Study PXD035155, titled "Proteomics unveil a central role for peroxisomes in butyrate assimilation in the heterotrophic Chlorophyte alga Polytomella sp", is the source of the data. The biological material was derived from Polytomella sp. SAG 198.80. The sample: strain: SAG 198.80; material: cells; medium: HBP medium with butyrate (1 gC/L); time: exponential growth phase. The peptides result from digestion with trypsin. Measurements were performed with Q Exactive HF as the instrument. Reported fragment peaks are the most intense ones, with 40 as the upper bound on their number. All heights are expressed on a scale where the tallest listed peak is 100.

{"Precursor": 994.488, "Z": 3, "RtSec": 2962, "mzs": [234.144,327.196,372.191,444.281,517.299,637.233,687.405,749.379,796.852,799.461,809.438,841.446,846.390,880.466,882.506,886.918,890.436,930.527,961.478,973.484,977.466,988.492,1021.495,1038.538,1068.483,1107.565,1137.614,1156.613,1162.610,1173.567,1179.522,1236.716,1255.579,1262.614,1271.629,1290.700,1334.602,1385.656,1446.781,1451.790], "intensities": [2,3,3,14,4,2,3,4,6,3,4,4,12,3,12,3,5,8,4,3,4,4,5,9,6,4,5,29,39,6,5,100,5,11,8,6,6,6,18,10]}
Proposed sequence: KDMM[Oxidation]DMLEFAGLHGVKPMIETFPLSK, toss-up, 45%; KDM[Oxidation]MDMLEFAGLHGVKPMIETFPLSK, toss-up, 40%
From protein: Enoyl reductase (ER) domain-containing protein (PPAR00522_LOCUS15430, A0A7S0VAU5) | Precursor neutral mass: 2980.442 Da
Ion assignments (first sequence): 234.144 [y2] | 444.281 [y4] | 637.233 [b5] | 796.852 [b14++] | 846.390 [b15++] | 988.492 [precursor-H2O+++] | 1162.610 [y10] | 1290.700 [y11] | 1334.602 [b12-CH4SO] | 1446.781 [y13]